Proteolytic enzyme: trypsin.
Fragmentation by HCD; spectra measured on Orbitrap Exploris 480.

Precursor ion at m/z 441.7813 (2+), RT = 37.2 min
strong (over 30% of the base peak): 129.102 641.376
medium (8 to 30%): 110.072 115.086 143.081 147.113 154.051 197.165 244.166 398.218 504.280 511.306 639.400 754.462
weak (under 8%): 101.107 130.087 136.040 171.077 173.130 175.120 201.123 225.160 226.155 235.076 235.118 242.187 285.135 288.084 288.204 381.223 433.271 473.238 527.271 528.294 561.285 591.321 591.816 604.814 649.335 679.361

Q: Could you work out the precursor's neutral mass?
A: 881.548 Da [(m/z − 1.00728) × 2].

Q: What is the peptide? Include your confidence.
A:
1. KIIFHPK [almost certain]

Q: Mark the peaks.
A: a1 101.107 | H immonium 110.072 | y1-H2O 129.102 | y1-NH3 130.087 | y1 147.113 | b2-NH3 225.160 | y2-H2O 226.155 | internal HP 235.118 | b2 242.187 | y2 244.166 | internal FH 285.135 | y3 381.223 | internal IFH 398.218 | precursor-NH3 2+ 433.271 | internal IIFH 511.306 | y4 528.294 | b5 639.400 | y5 641.376 | y6 754.462

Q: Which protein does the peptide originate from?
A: Alcohol dehydrogenase 2 (RL3344, Q1MDZ6, Rhizobium johnstonii), residues 169 to 175; it is shared, with other genes numbering 17.

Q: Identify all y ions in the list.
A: y1, y2, y3, y4, y5 and y6.

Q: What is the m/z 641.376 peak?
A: m/z: 641.376 | Ion: y5 | Description: the last 5 residues (IFHPK), charge 1+